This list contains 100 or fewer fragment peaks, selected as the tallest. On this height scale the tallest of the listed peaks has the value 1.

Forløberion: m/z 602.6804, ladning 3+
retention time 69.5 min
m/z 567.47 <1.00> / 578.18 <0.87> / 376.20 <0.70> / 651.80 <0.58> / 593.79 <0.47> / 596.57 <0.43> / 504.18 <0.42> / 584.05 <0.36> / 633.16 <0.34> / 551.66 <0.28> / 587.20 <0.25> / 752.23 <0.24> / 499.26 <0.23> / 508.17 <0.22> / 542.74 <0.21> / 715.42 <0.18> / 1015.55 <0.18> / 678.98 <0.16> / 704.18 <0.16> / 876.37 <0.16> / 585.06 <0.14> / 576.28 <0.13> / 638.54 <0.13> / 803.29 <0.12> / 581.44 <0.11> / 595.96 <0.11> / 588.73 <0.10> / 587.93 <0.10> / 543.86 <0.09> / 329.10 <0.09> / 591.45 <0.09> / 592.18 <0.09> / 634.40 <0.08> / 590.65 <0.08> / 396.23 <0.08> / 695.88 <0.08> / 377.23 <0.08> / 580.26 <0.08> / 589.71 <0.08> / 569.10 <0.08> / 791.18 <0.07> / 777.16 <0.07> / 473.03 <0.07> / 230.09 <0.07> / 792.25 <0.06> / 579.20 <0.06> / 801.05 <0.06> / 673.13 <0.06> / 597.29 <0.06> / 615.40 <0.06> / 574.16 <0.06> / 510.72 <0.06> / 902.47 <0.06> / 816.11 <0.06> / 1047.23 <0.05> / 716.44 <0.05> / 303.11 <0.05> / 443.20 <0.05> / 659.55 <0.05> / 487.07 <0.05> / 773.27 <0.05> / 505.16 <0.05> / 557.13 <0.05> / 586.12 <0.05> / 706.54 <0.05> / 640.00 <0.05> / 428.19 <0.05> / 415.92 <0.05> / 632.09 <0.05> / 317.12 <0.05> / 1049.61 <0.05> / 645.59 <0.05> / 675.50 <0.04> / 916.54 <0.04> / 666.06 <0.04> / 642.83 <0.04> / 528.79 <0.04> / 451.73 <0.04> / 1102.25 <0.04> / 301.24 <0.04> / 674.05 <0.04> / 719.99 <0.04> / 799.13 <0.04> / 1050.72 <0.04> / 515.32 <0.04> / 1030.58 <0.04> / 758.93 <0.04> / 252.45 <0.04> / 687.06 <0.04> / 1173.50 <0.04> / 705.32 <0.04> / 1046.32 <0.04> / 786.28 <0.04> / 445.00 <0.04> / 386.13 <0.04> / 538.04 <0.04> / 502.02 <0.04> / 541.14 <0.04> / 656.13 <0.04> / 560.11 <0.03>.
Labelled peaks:
ion	m/z
y(1) +K(tmt)	376.20
y(2) +Q	504.18
y(3) +E	633.16
y(4) +A	704.18
y(5) +S	791.18
y(5) 2+	396.23
y(8) 2+ +ETL	567.47
b(6)	902.47
b(7) +L	1015.55
b(7) 2+	508.17
b(8) 2+ +S	551.66
b(9) +A	1173.50
b(9) 2+	587.20
b(10) 2+ +E	651.80
b(3)-H2O	541.14
b(7)-H2O 2+	499.26
b(8)-H2O 2+	542.74
b(9)-H2O 2+	578.18
prec-H2O 3+	596.57
y(1) isotope	377.23
y(2) isotope	505.16
y(4) isotope	705.32
Best hit: (tmt)-LESLETLSAEQK(tmt) (99%)
PTMs: a TMT 6/10/11-plex tag on the N-terminus and a TMT 6/10/11-plex tag on K12
Share of listed intensity explained: 52%
Bonds covered: 7 of 11
Protein's organism: Mus musculus
Observed mass: 1805.019 Da

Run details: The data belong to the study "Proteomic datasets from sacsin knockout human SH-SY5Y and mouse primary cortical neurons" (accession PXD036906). Biological source: Mus musculus. The protease used was trypsin. The method of fragmentation was CID. Fragment tolerance: 0.5 m/z.